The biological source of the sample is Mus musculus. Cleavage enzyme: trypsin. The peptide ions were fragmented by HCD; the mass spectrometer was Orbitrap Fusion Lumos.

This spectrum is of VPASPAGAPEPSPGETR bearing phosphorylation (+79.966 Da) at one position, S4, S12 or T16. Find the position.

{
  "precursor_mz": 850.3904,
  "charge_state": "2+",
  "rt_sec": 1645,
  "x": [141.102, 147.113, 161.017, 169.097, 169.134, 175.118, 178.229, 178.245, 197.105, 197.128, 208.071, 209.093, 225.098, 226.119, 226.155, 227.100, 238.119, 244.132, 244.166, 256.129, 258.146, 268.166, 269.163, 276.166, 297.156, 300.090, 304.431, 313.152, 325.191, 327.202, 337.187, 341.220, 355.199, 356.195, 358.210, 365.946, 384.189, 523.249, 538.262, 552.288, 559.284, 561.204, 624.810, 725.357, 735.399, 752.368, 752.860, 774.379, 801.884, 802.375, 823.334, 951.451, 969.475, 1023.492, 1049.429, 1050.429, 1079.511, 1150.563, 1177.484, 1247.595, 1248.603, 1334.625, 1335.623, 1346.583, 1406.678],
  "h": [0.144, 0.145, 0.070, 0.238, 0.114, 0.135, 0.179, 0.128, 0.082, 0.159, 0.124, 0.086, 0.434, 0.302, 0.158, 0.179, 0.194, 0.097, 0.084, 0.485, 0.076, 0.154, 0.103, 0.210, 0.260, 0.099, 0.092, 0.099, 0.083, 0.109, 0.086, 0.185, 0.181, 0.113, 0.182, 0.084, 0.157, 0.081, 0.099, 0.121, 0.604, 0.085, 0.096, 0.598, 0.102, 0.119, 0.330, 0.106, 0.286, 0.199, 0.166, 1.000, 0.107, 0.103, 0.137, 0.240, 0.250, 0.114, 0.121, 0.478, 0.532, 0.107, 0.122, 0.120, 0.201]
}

The modification sits at S12, so the peptide is VPASPAGAPEPS[Phospho]PGETR. Agreement with y2 at 276.166 and y5 at 559.284 is found for S12 but not for T16. For b4 at 355.199, y7 at 823.334 and y9 at 1049.429, S12 gives a match and placement on S4 gives none.

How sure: 0.99
Peaks accounted for: 169.134 (a2), 175.118 (y1), 197.128 (b2), 226.119 (PAG internal), 238.119 (PAS-H2O internal), 256.129 (PAS internal), 268.166 (b3), 276.166 (y2), 297.156 (PAGA internal), 313.152 (SPAG internal), 327.202 (a4), 337.187 (b4-H2O), 355.199 (b4), 523.249 (PAGAPE internal), 559.284 (y5), 725.357 (y7-H3PO4), 823.334 (y7), 951.451 (y9-H3PO4), 1049.429 (y9), 1079.511 (y11-H3PO4), 1150.563 (y12-H3PO4), 1177.484 (y11), 1247.595 (y13-H3PO4), 1248.603 (y13-H3PO4 isotope), 1334.625 (y14-H3PO4), 1335.623 (y14-H3PO4 isotope)